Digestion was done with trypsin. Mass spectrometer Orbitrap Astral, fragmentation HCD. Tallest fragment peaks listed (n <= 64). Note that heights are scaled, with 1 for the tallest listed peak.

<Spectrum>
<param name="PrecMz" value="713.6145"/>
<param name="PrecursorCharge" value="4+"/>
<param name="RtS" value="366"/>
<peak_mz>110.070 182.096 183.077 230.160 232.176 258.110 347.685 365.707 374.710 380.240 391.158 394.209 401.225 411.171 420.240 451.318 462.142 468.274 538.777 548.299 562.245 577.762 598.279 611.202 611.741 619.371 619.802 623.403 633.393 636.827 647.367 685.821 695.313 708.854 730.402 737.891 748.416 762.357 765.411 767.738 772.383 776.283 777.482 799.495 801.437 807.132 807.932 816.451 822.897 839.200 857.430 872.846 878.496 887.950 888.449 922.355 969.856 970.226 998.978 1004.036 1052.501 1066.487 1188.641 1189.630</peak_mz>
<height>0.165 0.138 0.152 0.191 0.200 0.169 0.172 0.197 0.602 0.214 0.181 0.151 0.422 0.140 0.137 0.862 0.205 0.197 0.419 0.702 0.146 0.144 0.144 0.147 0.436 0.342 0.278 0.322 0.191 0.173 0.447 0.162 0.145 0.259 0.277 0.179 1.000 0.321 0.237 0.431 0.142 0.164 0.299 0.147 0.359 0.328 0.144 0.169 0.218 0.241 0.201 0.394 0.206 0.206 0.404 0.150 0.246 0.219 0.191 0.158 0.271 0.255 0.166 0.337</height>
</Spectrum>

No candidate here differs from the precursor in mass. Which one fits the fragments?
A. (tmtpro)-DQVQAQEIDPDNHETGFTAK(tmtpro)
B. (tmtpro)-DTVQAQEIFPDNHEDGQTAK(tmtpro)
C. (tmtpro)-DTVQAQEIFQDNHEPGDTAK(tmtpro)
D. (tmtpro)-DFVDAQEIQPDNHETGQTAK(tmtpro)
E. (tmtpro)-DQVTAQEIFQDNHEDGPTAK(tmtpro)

The answer is E. Matched b and y ions per candidate: 5 for A, 7 for B, 8 for C, 3 for D and 12 for E.

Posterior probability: 0.99
Fragment ions:
451.318,y(1)
623.403,y(3)
777.482,y(5)
636.827,y(9)++
888.449,y(13)++
1052.501,y(16)++
420.240,b(1)
548.299,b(2)
647.367,b(3)
748.416,b(4)
1189.630,b(8)
1066.487,b(16)++
380.240,y(5)-H2O++
685.821,y(10)-NH3++
822.897,y(12)-H2O++
730.402,b(4)-H2O
801.437,b(5)-H2O
619.371,a(3)
258.110,QE internal
391.158,FQD internal
110.070,immonium H